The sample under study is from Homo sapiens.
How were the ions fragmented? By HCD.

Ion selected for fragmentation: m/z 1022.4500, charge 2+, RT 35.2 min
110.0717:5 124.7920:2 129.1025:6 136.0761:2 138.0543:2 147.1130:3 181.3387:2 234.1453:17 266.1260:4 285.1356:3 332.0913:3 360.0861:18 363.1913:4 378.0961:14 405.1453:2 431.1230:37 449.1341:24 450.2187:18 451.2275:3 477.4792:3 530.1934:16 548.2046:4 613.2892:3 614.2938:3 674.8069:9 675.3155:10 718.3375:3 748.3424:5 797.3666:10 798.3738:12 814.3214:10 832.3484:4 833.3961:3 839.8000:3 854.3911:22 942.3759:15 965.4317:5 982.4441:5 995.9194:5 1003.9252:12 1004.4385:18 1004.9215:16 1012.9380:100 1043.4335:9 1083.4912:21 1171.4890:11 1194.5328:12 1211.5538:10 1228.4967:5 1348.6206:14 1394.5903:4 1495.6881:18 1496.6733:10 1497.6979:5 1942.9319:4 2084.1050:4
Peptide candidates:
1) SGSM[+15.9949]AVFHQTQGPSYSESK (confidence 0.90)
Modifications: oxidation on M4 | Molecular formula: C86H130N24O32S | Calculated mass: 2042.9004 Da | Matched intensity: 33% | From protein: Poliovirus receptor (PVR, P15151) | Taxon: Homo sapiens | Precursor neutral mass: 2042.885 Da | Residues the ladder does not order: S1-M4, A5-V6, P13-S14
Ion assignments: immonium H 110.07, y1-H2O+ 129.10, immonium Y 136.08, y1+ 147.11, y2+ 234.15, y3+ 363.19, y4+ 450.22, y5+ 613.29, y12++ 674.81, y13++ 748.34, y7+ 797.37, b16-H2O++ 832.35, y15++ 833.40, y8+ 854.39, y9-NH3+ 965.43, y9+ 982.44, y10+ 1083.49, y11-NH3+ 1194.53, y11+ 1211.55, y12+ 1348.62, y13+ 1495.69